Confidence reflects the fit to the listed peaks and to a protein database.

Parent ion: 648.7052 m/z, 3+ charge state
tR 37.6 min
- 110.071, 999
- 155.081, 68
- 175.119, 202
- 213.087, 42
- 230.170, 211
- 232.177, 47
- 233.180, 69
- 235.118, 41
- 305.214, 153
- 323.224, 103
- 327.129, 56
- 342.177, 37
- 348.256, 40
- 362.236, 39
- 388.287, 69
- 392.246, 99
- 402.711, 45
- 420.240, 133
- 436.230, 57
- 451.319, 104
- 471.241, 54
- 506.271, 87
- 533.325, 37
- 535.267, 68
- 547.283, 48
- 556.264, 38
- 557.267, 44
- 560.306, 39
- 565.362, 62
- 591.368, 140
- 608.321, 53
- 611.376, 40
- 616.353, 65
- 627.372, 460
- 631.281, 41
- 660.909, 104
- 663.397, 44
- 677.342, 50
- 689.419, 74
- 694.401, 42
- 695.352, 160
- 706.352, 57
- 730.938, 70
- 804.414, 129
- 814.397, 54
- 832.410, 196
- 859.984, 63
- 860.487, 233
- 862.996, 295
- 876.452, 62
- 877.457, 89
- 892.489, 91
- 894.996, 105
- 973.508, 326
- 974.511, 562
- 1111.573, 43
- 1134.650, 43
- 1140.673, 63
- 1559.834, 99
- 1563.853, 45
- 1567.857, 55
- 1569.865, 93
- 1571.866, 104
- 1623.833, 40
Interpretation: [TMTpro]-DM[Oxidation]GPPK[TMTpro]ENK[TMTpro]
Estimated probability: 0.90
Modified residues: a TMTpro tag on the N-terminus, oxidation on M2, a TMTpro tag on K6 and a TMTpro tag on K9
Elemental formula: C66[13C]21H145N15[15N]6O25S
Precursor error: -1.5 ppm
Organism: Homo sapiens
Order not shown by the fragments: P4-K6
What each peak is:
ion	m/z
intact tag	305.21
a1+	392.25
b1+	420.24
y1+	451.32
y2+	565.36
prec-CH4SO+++	627.37
y6++	660.91
y7++	689.42
y3+	694.40

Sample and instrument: The origin of the sample is Homo sapiens. The protease used was trypsin. Fragment spectra were generated by HCD and measured on Orbitrap Exploris 480.